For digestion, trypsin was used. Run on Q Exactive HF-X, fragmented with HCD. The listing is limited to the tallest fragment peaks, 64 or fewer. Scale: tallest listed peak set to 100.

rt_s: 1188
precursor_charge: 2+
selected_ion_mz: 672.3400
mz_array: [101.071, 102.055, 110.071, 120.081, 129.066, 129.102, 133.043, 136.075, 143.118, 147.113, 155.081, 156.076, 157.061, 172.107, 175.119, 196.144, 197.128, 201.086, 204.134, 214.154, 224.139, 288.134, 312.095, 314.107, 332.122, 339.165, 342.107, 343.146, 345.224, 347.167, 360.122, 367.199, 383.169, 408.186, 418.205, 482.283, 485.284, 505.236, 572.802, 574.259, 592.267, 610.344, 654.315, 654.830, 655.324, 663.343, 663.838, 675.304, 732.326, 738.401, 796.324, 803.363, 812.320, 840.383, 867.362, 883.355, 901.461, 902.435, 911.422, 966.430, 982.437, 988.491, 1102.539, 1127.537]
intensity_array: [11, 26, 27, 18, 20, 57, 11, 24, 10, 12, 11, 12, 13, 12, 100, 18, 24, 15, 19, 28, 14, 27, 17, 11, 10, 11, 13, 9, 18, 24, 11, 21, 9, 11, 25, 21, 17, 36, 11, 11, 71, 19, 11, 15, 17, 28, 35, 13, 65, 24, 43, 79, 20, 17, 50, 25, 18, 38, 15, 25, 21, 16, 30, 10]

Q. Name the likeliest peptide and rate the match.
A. QLNSYQQHAVR [probable]

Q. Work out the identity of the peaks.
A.
175.119 → y1+
663.838 → precursor-NH3++
1102.539 → y9+
214.154 → a2+
663.343 → precursor-H2O++
110.071 → imm(H)
738.401 → y6+
136.075 → imm(Y)
482.283 → y4+
982.437 → b8-NH3+
610.344 → y5+
901.461 → y7+
345.224 → y3+
988.491 → y8+
224.139 → b2-H2O+
101.071 → a1+
339.165 → b3-NH3+